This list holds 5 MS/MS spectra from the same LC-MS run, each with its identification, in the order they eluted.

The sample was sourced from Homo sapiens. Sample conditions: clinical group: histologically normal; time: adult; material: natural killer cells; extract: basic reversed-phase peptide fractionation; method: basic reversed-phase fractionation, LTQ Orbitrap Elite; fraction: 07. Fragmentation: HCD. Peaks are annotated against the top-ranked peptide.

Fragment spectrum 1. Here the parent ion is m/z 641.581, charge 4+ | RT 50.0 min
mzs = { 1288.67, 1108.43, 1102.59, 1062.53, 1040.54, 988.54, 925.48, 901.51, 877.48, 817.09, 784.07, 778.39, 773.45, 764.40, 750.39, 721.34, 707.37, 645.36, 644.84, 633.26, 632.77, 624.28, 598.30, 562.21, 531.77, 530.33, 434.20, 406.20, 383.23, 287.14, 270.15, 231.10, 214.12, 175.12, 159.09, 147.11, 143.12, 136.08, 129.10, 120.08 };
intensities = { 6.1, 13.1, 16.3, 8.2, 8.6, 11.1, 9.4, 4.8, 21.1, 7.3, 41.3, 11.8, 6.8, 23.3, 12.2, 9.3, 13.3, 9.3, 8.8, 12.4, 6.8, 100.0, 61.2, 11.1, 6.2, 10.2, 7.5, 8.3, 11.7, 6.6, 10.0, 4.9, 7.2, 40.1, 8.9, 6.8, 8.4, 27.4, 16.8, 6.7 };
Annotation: y1 = 175.12, y4 = 530.33, y5 = 645.36, y6 = 773.45, y7 = 901.51, y8 = 988.54, y9 = 1102.59, y10 = 1288.67, y10^2 = 644.84, y18^3 = 707.37, y19^3 = 750.39, y20^3 = 784.07, y21^3 = 817.09, b2 = 214.12, y2-NH3 = 287.14, imm. W = 159.09
Best hit: (carb)-AVTELGRPAAEHWNSQKDLLER, 99%
Calculated monoisotopic mass: 2562.2939 Da
Backbone bonds with an ion: 12 of 21

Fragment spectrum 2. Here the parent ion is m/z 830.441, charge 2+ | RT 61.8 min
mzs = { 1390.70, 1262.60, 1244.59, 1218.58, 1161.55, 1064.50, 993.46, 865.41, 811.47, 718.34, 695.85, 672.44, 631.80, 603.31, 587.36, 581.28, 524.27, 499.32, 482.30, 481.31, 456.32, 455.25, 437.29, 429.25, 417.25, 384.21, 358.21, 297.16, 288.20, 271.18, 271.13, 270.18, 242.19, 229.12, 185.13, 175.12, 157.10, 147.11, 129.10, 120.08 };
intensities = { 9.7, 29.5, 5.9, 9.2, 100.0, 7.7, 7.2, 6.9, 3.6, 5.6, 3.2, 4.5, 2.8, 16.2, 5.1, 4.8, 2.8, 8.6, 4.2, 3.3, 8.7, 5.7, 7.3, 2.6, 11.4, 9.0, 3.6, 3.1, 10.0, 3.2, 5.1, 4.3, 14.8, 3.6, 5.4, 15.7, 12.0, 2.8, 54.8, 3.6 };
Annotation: y1 = 175.12, y2 = 288.20, y3 = 417.25, y5 = 603.31, y6 = 718.34, y7 = 865.41, y8 = 993.46, y9 = 1064.50, y10 = 1161.55, y10^2 = 581.28, y11 = 1262.60, y11^2 = 631.80, y12 = 1390.70, y12^2 = 695.85, b1 = 157.10, b2 = 270.18, b4 = 499.32, y2-NH3 = 271.18, y11-H2O = 1244.59, b4-H2O = 481.31, b4-NH3 = 482.30, a1 = 129.10, a2 = 242.19, int(PAQ) = 297.16, imm. F = 120.08
Best hit: (carb)-LLKTPAQFDADELR, 99%
Calculated monoisotopic mass: 1658.8628 Da
Backbone bonds with an ion: 12 of 13
Protein: Annexin A1 (ANXA1, P04083)
Position in protein: 111-124

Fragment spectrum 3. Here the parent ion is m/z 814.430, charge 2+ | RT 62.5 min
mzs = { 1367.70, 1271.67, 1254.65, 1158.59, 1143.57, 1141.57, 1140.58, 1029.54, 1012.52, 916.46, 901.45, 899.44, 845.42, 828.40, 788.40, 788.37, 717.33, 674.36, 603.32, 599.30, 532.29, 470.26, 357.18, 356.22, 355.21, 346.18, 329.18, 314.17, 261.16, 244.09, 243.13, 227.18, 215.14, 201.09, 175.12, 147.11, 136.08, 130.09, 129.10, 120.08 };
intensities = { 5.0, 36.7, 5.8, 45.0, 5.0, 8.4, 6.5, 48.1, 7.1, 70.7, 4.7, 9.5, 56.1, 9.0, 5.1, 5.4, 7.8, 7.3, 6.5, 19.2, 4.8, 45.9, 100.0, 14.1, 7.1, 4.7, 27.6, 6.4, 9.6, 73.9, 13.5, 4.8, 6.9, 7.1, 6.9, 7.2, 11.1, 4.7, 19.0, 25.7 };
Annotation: y1 = 147.11, y2 = 261.16, y4 = 532.29, y5 = 603.32, y6 = 674.36, y7 = 788.40, y8 = 845.42, y9 = 916.46, y10 = 1029.54, y11 = 1158.59, y12 = 1271.67, b2 = 244.09, b3 = 357.18, b4 = 470.26, b5 = 599.30, b13 = 1367.70, y1-H2O = 129.10, y1-NH3 = 130.09, y8-NH3 = 828.40, y9-NH3 = 899.44, y10-NH3 = 1012.52, y11-H2O = 1140.58, y11-NH3 = 1141.57, y12-NH3 = 1254.65, a3 = 329.18, int(EI-CO) = 215.14, int(IL) = 227.18, int(EI) = 243.13, int(ELA) = 314.17, int(EIL) = 356.22
Best hit: (carb)-AEILELAGNAARDNK, 90%
Calculated monoisotopic mass: 1626.8325 Da
Backbone bonds with an ion: 12 of 14

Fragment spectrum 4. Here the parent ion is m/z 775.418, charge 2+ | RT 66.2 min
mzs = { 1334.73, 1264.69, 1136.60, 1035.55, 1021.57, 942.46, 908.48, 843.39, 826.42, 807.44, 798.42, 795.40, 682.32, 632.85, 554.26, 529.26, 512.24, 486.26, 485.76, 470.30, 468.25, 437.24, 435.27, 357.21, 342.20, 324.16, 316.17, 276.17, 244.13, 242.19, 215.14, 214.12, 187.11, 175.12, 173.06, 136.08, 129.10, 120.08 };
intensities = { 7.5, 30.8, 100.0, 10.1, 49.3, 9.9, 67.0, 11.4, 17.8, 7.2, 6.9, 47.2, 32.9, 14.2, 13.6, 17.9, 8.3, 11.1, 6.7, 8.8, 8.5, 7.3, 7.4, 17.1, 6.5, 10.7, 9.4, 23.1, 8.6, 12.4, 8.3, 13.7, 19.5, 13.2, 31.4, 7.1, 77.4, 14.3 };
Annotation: y2 = 276.17, y4 = 554.26, y5 = 682.32, y6 = 795.40, y7 = 908.48, y8 = 1021.57, y9 = 1136.60, y10 = 1264.69, y10^2 = 632.85, b1 = 173.06, b4 = 529.26, b4-NH3 = 512.24, int(IK) = 242.19, int(KD) = 244.13, int(DIL) = 342.20, int(IKD) = 357.21, int(IKDI) = 470.30, imm. Y = 136.08
Best hit: (carb)-EIKDILIQYDRT, 99%
Calculated monoisotopic mass: 1548.8148 Da
Backbone bonds with an ion: 9 of 11
Protein: Small ribosomal subunit protein uS9 (RPS16, P62249)
Position in protein: 107-118

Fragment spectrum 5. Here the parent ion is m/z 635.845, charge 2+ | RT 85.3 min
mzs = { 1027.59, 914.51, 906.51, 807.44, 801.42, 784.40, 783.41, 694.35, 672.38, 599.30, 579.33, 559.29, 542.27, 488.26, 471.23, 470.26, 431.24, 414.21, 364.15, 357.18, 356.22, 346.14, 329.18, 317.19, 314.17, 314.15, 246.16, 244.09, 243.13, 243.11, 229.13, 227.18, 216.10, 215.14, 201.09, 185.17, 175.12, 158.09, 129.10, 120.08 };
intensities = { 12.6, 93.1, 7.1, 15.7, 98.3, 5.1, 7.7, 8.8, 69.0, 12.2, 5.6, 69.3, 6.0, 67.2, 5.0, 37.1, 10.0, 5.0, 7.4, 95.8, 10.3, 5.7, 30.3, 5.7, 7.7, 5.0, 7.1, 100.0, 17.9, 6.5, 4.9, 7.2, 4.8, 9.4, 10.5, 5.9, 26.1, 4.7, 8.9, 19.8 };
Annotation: y1 = 175.12, y2 = 246.16, y3 = 317.19, y4 = 431.24, y5 = 488.26, y6 = 559.29, y7 = 672.38, y8 = 801.42, y9 = 914.51, y10 = 1027.59, b2 = 244.09, b3 = 357.18, b4 = 470.26, b5 = 599.30, y1-NH3 = 158.09, y2-NH3 = 229.13, y4-NH3 = 414.21, y5-NH3 = 471.23, y6-NH3 = 542.27, y8-NH3 = 784.40, a2 = 216.10, a3 = 329.18, int(EI-CO) = 215.14, int(IL) = 227.18, int(AGN) = 243.11, int(EI) = 243.13, int(AGNA) = 314.15, int(ELA) = 314.17, int(EIL) = 356.22
Best hit: (carb)-AEILELAGNAAR, 99%
Calculated monoisotopic mass: 1269.6677 Da
Backbone bonds with an ion: 10 of 11